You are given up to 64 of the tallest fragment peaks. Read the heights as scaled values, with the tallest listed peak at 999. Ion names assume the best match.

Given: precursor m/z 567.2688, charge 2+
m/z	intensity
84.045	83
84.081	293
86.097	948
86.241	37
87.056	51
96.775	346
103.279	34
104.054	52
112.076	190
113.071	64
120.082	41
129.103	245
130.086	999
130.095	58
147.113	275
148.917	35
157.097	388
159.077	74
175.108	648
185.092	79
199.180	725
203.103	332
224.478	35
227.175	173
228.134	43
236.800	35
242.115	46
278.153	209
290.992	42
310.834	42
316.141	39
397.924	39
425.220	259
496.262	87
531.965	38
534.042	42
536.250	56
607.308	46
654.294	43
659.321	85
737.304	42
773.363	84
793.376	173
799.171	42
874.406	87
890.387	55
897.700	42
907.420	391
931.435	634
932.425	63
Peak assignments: K-NH3 immonium = 84.08 | N immonium = 87.06 | M immonium = 104.05 | F immonium = 120.08 | y1-H2O = 129.10 | y1-NH3 = 130.09 | y1 = 147.11 | internal TG = 159.08 | a2 = 175.11 | b2-H2O = 185.09 | b2 = 203.10 | b3-H2O = 242.12 | y2 = 278.15 | y3 = 425.22 | y4 = 496.26 | y5 = 659.32 | y6 = 773.36 | y7 = 874.41 | y8 = 931.44
Proposed sequence: TTGTNYAFMK [99%]
PTMs: none; Calculated monoisotopic mass: 1132.5223 Da; Mass error: +0.7 ppm; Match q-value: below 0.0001; Source protein: tRNA nuclease WapA (wapA, Q07833); Taxon: Bacillus subtilis; Neutral mass: 1132.523 Da; Residues whose order the peaks leave open: none

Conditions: Species in the dataset: Escherichia coli and Bacillus subtilis subsp. subtilis 6051-HGW. Sample details: strain: ATCC 6051; material: cells; medium: Bacillus minimal medium with glucose; treatment: glucose-2-13C labeling; dose: 0% 13C2 glucose (natural abundance). Proteins were proteolysed with trypsin. Data were collected with HCD fragmentation on Q Exactive Plus.